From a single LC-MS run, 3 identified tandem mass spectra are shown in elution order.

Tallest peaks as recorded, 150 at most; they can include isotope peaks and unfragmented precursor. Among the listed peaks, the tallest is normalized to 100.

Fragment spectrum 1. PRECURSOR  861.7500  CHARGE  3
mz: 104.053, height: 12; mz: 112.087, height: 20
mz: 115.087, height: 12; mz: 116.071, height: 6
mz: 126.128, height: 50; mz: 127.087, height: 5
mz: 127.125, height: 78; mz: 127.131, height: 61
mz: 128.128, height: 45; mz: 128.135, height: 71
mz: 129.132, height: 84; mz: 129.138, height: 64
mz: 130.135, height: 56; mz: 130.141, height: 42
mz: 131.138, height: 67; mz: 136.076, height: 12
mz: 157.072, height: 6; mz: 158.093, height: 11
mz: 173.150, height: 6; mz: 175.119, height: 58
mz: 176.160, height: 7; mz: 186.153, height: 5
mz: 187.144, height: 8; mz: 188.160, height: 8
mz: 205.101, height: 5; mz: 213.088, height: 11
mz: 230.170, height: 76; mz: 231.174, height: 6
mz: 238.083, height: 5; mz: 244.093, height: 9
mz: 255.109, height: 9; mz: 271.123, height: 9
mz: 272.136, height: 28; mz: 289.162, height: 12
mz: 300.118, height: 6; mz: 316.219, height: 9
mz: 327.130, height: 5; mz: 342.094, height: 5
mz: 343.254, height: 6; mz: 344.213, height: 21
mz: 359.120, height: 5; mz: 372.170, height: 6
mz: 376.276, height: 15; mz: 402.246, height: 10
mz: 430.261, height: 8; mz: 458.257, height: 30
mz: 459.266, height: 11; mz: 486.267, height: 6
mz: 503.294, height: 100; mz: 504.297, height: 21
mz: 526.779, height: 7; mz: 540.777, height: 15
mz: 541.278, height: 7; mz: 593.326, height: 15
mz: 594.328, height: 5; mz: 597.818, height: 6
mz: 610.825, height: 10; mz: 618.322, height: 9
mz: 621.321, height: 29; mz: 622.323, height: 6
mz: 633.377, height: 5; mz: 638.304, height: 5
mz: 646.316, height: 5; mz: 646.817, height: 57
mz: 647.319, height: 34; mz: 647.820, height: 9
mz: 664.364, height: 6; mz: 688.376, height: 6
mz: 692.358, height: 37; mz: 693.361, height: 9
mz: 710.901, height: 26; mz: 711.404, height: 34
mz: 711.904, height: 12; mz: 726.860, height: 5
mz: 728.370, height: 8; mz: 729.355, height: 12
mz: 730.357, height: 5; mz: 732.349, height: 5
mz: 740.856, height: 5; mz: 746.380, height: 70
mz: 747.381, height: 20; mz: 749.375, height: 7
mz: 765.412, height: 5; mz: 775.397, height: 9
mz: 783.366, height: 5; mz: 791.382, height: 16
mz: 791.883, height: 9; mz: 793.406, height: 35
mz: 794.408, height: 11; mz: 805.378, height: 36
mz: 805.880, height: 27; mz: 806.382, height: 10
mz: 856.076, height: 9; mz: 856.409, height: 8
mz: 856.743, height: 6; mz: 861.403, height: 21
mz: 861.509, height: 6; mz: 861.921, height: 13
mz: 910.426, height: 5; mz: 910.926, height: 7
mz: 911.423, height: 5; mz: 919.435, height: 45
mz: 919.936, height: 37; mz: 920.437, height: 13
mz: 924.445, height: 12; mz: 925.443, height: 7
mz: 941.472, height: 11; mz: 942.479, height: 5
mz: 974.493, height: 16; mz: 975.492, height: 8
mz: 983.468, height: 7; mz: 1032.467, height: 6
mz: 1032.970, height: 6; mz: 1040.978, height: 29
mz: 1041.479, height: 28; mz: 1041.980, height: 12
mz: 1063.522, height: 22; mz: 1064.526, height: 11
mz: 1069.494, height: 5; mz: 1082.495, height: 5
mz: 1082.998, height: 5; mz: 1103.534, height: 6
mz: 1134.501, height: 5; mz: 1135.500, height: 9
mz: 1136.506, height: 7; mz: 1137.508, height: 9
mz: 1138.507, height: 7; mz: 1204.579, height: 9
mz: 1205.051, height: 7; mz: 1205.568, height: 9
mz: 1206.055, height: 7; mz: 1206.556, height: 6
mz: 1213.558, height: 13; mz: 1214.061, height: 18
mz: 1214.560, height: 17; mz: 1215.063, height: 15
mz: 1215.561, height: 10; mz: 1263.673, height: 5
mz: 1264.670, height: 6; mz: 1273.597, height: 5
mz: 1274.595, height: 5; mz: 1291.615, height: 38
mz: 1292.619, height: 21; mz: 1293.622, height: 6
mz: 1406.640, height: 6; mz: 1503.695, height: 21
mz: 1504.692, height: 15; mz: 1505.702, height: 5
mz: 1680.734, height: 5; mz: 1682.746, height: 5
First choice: [TMT6plex]-NNYATMRPDSTEIDQDTINR (prob. 0.99)
Bond coverage: 18 of 19
Precursor neutral mass: 2582.228 Da
Peak labels:
- M immonium, 104.05
- R-NH3 immonium, 112.09
- reporter, 126.13
- reporter, 127.13
- reporter, 127.13
- reporter, 128.13
- reporter, 128.14
- reporter, 129.13
- reporter, 129.14
- reporter, 130.14
- reporter, 130.14
- reporter, 131.14
- Y immonium, 136.08
- y1-NH3, 158.09
- y1, 175.12
- internal PD, 213.09
- whole tag, 230.17
- whole tag isotope, 231.17
- internal DQ, 244.09
- y2-NH3, 272.14
- y2, 289.16
- internal PDS, 300.12
- a1, 316.22
- b1, 344.21
- internal DQD, 359.12
- y3, 402.25
- a2, 430.26
- b2, 458.26
- y4-NH3, 486.27
- y4, 503.29
- y4 isotope, 504.30
- b7++, 540.78
- b7++ isotope, 541.28
- a3, 593.33
- a3 isotope, 594.33
- y5, 618.32
- b3, 621.32
- b3 isotope, 622.32
- b9-NH3++, 638.30
- y11++, 646.32
- b9++, 646.82
- b9++ isotope, 647.32
- b9++ 2nd isotope, 647.82
- a4, 664.36
- b4, 692.36
- b4 isotope, 693.36
- y6-H2O, 728.37
- y6-NH3, 729.36
- y6-NH3 isotope, 730.36
- b11-NH3++, 732.35
- b11++, 740.86
- y6, 746.38
- y6 isotope, 747.38
- a5, 765.41
- b5-H2O, 775.40
- b5, 793.41
- b5 isotope, 794.41
- b12++, 805.38
- b12++ isotope, 805.88
- b12++ 2nd isotope, 806.38
- precursor-NH3+++, 856.08
- precursor-NH3+++ isotope, 856.41
- precursor-NH3+++ 2nd isotope, 856.74
- b14-H2O++, 910.43
- b14-NH3++, 910.93
- b14-NH3++ isotope, 911.42
- b14++, 919.44
- b14++ isotope, 919.94
- b14++ 2nd isotope, 920.44
- b6, 924.45
- b6 isotope, 925.44
- y8, 974.49
- y8 isotope, 975.49
- b15++, 983.47
- b16-NH3++, 1032.47
- b16-NH3++ isotope, 1032.97
- b16++, 1040.98
- b16++ isotope, 1041.48
- b16++ 2nd isotope, 1041.98
- b7-NH3, 1063.52
- b7-NH3 isotope, 1064.53
- b17-H2O++, 1082.50
- b17-H2O++ isotope, 1083.00
- y9, 1103.53
- y10, 1204.58
- y11-H2O, 1273.60
- y11-H2O isotope, 1274.60
- y11, 1291.62
- y11 isotope, 1292.62
- y11 2nd isotope, 1293.62
- y12, 1406.64
- y13, 1503.70
- y13 isotope, 1504.69
- y13 2nd isotope, 1505.70

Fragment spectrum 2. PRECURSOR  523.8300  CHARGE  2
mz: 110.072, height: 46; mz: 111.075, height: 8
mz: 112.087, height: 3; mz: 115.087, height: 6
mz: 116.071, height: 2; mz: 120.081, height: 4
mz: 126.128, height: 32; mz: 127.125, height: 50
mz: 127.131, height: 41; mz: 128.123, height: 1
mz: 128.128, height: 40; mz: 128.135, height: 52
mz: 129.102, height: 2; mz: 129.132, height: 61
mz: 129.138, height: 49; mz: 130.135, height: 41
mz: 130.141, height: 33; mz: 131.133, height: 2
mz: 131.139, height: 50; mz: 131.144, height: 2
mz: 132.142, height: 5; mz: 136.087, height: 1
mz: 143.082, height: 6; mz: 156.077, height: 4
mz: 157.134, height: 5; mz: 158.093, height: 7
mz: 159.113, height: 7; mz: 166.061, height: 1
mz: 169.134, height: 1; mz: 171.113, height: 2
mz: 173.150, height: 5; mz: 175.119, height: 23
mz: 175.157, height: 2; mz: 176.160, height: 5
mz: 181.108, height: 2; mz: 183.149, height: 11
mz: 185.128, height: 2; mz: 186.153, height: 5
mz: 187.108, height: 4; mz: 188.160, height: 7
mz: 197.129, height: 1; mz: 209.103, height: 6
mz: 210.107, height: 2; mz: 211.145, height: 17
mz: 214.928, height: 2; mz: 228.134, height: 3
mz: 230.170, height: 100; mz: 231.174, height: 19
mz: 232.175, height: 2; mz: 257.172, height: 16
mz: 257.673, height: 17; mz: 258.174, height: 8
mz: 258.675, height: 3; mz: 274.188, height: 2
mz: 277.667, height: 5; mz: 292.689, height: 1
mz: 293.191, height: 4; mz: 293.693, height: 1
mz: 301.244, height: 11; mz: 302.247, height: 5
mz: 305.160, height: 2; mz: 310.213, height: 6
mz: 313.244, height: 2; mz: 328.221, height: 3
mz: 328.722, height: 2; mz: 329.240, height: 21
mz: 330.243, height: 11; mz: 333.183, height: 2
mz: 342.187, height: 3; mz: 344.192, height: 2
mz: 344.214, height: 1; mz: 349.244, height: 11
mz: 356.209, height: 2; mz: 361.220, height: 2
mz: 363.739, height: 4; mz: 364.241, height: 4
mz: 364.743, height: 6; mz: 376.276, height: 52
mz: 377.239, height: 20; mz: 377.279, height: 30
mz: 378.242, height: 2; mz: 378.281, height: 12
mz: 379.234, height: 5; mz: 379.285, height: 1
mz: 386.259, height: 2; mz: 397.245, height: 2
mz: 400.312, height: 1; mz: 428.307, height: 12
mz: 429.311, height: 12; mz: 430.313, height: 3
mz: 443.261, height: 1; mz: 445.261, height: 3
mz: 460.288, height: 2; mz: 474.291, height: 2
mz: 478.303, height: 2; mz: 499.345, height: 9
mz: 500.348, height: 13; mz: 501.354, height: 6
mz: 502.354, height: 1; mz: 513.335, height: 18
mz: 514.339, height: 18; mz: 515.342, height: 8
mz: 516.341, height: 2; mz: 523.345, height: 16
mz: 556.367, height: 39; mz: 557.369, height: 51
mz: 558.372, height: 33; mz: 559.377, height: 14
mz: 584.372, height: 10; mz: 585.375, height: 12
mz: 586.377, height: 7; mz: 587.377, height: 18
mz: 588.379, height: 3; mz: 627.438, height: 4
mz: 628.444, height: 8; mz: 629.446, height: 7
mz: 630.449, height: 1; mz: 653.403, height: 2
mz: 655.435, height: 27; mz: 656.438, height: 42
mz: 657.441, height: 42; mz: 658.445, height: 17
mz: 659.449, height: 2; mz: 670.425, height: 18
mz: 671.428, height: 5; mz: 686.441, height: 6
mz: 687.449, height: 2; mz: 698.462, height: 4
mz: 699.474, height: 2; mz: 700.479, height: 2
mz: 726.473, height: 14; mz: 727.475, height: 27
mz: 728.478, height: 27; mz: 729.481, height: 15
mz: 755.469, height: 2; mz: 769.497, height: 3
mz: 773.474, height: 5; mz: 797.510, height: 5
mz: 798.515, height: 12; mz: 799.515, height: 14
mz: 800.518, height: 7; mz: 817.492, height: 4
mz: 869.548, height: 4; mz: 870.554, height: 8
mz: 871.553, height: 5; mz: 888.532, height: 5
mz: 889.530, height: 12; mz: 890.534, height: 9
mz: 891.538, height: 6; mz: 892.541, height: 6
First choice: [TMT6plex]-FPLVSVR (prob. 0.90)
Bond coverage: 6 of 6
Precursor neutral mass: 1045.645 Da
Peak labels:
- R-NH3 immonium, 112.09
- F immonium, 120.08
- reporter, 126.13
- reporter, 127.13
- reporter, 127.13
- reporter, 128.12
- reporter, 128.13
- reporter, 128.14
- reporter, 129.13
- reporter, 129.14
- reporter, 130.14
- reporter, 130.14
- reporter, 131.13
- reporter, 131.14
- reporter, 131.14
- reporter isotope, 132.14
- y1-NH3, 158.09
- y1, 175.12
- whole tag, 230.17
- whole tag isotope, 231.17
- whole tag 2nd isotope, 232.18
- y2, 274.19
- y3-NH3, 344.19
- a1, 349.24
- y3, 361.22
- b1, 377.24
- b1 isotope, 378.24
- y4-NH3, 443.26
- y4, 460.29
- b2, 474.29
- b3, 587.38
- b3 isotope, 588.38
- y6-NH3, 653.40
- y6, 670.43
- y6 isotope, 671.43
- b4, 686.44
- b4 isotope, 687.45
- b5-H2O, 755.47
- b5, 773.47

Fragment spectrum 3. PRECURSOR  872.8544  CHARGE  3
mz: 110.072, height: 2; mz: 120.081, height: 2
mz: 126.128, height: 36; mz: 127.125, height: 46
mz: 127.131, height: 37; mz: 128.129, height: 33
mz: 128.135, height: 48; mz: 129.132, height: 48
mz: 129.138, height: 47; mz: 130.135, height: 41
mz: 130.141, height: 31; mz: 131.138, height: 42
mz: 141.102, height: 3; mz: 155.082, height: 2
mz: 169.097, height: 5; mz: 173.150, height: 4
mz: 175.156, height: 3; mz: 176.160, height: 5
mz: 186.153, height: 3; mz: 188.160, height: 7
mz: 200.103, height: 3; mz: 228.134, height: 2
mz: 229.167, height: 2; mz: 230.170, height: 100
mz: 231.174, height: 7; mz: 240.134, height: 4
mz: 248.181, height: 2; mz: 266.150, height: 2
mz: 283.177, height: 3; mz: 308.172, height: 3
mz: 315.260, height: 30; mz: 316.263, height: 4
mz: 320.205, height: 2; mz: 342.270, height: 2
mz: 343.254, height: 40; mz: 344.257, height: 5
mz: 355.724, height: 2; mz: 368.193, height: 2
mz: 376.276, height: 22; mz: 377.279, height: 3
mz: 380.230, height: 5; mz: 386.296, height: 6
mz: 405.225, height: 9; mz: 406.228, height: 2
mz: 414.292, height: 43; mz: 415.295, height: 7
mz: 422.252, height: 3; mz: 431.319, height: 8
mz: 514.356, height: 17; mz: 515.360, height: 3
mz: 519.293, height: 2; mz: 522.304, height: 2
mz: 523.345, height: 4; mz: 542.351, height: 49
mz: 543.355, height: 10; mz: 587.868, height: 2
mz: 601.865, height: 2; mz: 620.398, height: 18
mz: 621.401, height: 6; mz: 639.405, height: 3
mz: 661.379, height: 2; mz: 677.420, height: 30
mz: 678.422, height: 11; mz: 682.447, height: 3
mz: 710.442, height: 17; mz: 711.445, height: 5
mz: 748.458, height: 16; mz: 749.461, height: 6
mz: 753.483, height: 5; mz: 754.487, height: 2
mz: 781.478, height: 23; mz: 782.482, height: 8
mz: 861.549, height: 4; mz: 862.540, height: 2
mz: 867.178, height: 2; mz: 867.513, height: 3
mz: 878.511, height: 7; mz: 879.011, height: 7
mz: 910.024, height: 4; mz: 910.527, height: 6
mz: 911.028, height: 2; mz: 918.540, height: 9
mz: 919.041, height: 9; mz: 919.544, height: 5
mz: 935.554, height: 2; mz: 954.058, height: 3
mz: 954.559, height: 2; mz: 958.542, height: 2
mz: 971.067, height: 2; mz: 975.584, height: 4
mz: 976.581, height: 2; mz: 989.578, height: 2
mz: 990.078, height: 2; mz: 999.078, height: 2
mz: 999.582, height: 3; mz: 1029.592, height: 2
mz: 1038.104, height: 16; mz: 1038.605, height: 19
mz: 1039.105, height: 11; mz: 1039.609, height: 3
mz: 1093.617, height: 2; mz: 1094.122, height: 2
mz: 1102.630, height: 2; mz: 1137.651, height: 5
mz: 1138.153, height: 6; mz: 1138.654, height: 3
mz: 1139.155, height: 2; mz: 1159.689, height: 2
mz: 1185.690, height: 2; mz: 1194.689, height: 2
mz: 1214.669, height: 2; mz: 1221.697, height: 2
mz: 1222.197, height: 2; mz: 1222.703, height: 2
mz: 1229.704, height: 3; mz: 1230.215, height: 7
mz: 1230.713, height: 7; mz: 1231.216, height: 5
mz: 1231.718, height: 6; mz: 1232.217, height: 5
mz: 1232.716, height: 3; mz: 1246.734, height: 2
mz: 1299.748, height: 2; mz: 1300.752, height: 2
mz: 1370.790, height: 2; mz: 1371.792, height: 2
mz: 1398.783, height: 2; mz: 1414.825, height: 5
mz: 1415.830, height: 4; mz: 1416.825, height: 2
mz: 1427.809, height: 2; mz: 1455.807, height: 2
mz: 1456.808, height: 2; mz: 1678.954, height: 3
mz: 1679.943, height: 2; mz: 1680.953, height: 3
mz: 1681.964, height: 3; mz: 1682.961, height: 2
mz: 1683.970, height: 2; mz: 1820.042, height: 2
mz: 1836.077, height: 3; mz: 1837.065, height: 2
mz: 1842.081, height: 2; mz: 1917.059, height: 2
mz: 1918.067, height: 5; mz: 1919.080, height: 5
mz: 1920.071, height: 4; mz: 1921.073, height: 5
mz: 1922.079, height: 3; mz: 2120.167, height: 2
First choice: [TMT6plex]-IAQPAAPPARPASALNLAGPFK[TMT6plex] (prob. 0.99)
Bond coverage: 15 of 21
Precursor neutral mass: 2615.541 Da
Peak labels:
- F immonium, 120.08
- reporter, 126.13
- reporter, 127.13
- reporter, 127.13
- reporter, 128.13
- reporter, 128.14
- reporter, 129.13
- reporter, 129.14
- reporter, 130.14
- reporter, 130.14
- reporter, 131.14
- internal PA-CO, 141.10
- internal GP, 155.08
- internal PA, 169.10
- internal AQ, 200.10
- internal LN, 228.13
- whole tag, 230.17
- whole tag isotope, 231.17
- internal PAA, 240.13
- internal APP, 266.15
- a1, 315.26
- a1 isotope, 316.26
- b1, 343.25
- b1 isotope, 344.26
- internal AQPA, 368.19
- y1, 376.28
- y1 isotope, 377.28
- a2, 386.30
- b2, 414.29
- b2 isotope, 415.30
- internal PPAR, 422.25
- a3, 514.36
- a3 isotope, 515.36
- y2, 523.35
- b3, 542.35
- b3 isotope, 543.36
- b10++, 601.87
- y3, 620.40
- y3 isotope, 621.40
- b4, 639.41
- y4, 677.42
- y4 isotope, 678.42
- a5, 682.45
- b5, 710.44
- b5 isotope, 711.45
- y5, 748.46
- y5 isotope, 749.46
- a6, 753.48
- a6 isotope, 754.49
- b6, 781.48
- b6 isotope, 782.48
- y6, 861.55
- precursor-NH3+++, 867.18
- precursor-NH3+++ isotope, 867.51
- b16++, 878.51
- b16++ isotope, 879.01
- y16-NH3++, 910.02
- y16-NH3++ isotope, 910.53
- y16-NH3++ 2nd isotope, 911.03
- y16++, 918.54
- y16++ isotope, 919.04
- y16++ 2nd isotope, 919.54
- y17++, 954.06
- y17++ isotope, 954.56
- b8, 975.58
- b8 isotope, 976.58
- y18++, 989.58
- y18++ isotope, 990.08
- b19++, 999.08
- b19++ isotope, 999.58
- b9-NH3, 1029.59
- y19++, 1038.10
- y19++ isotope, 1038.61
- y19++ 2nd isotope, 1039.11
- y19++ 3rd isotope, 1039.61
- y20-NH3++, 1093.62
- y20-NH3++ isotope, 1094.12
- y21++, 1137.65
- y21++ isotope, 1138.15
- y21++ 2nd isotope, 1138.65
- y21++ 3rd isotope, 1139.16
- b10-NH3, 1185.69
- y10-NH3, 1229.70
- y10, 1246.73
- y12, 1414.83
- y12 isotope, 1415.83
- y12 2nd isotope, 1416.83
- y16, 1836.08
- y16 isotope, 1837.07

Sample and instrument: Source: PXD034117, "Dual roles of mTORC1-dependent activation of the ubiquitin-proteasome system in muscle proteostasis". The sample is from Mus musculus. Sample details: material: skeletal muscle. Proteins were proteolysed with trypsin. Data were collected on Q Exactive HF.